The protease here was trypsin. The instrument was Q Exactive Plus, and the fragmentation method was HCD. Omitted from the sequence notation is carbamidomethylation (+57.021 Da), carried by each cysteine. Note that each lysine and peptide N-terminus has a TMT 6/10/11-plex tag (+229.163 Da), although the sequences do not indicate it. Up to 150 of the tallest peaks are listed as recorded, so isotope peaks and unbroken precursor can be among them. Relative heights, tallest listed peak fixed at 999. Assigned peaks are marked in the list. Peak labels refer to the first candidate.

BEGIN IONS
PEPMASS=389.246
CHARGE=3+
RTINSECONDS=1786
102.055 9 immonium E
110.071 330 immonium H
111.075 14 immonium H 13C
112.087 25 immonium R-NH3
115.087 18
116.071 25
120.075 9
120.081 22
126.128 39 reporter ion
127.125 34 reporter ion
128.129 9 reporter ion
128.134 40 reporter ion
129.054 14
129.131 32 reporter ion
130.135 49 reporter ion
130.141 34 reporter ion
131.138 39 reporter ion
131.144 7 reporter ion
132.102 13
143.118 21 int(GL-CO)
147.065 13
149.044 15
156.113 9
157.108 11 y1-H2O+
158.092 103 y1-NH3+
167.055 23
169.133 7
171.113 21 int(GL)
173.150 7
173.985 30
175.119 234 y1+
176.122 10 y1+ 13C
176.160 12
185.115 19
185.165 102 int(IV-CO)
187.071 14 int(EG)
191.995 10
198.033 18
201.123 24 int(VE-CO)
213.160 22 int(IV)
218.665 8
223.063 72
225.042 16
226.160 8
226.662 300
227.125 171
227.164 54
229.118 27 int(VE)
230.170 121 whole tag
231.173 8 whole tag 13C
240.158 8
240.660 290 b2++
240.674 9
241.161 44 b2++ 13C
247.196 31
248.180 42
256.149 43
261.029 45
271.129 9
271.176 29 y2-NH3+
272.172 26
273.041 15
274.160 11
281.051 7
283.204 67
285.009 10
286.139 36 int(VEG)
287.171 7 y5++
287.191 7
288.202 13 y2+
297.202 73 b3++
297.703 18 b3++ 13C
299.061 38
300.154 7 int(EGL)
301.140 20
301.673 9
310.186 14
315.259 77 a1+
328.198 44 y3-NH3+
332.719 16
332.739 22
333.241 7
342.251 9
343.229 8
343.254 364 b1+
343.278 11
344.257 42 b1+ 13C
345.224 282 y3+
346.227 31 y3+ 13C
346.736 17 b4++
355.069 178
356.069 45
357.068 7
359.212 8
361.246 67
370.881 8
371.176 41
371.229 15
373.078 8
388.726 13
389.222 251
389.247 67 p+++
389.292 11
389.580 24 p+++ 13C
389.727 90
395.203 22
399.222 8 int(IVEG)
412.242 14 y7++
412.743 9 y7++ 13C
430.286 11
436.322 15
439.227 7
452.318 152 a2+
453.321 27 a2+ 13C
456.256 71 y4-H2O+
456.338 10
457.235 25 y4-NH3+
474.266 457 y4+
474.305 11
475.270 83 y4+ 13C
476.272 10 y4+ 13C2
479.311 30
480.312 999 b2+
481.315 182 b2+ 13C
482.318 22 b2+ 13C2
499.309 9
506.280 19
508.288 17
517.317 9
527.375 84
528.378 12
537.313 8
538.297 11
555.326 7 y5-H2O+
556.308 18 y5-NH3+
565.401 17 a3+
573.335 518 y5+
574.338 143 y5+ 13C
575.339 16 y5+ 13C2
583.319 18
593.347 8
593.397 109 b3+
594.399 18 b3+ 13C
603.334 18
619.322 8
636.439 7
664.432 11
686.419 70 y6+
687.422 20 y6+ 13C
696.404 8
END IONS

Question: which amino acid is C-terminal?
Arginine (R)

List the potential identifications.
LHIVEGLR
Conf.: 0.99

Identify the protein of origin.
DNA gyrase subunit A (gyrA, A0A6P1ZJT4), residues 390 to 397.

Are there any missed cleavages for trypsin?
It has none.